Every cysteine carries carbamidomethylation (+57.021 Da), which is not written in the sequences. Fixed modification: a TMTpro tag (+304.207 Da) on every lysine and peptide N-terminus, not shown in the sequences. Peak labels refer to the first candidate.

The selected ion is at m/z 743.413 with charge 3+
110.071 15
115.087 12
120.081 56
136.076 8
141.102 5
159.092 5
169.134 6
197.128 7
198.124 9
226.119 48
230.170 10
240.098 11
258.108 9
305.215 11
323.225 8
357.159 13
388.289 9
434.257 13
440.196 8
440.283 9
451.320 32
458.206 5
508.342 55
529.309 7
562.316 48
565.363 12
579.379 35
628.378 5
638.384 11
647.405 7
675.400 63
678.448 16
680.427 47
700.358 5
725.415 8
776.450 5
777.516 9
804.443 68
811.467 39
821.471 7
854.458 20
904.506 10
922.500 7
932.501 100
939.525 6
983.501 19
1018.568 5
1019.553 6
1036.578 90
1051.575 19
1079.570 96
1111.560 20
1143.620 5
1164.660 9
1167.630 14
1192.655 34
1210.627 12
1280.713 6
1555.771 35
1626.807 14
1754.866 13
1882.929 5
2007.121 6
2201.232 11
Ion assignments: y1 = 451.32, y2 = 508.34, y3 = 579.38, y4 = 680.43, y5 = 811.47, y6 = 939.53, y7 = 1036.58, b1 = 434.26, b2 = 562.32, b3 = 675.40, b4 = 804.44, b5 = 932.50, b6 = 1079.57, b7 = 1192.66, y6-NH3 = 922.50, y7-H2O = 1018.57, y7-NH3 = 1019.55, a3 = 647.41, a4 = 776.45, a5 = 904.51, a6 = 1051.58, a7 = 1164.66, internal-PQ-CO = 198.12, internal-PQ = 226.12, internal-EQ-H2O = 240.10, internal-EQ = 258.11, internal-PQM = 357.16, internal-PQMT = 458.21, Imm-F = 120.08, whole tag = 305.22
Candidates, best first: {"EQIEQFIPQMTAGK": "almost certain, 99%"}
Mods: only the fixed ones | Molecular formula: C87[13C]14H164N20[15N]4O29S | Calculated monoisotopic mass: 2227.2168 Da | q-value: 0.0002 | Source protein: Long-chain specific acyl-CoA dehydrogenase, mitochondrial (Acadl, P15650) | Protein positions: 152-165 | Protein's organism: Rattus norvegicus

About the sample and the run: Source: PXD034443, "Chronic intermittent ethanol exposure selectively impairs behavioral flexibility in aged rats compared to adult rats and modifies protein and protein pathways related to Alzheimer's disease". The sample is from Rattus norvegicus. Recorded for this sample: material: hippocampus; time: young adult (8 weeks old at start); tmt mix: ethanol gavage and water gavage rats; fraction: 6. Protein digestion was performed with trypsin. Spectra were acquired on Q Exactive HF.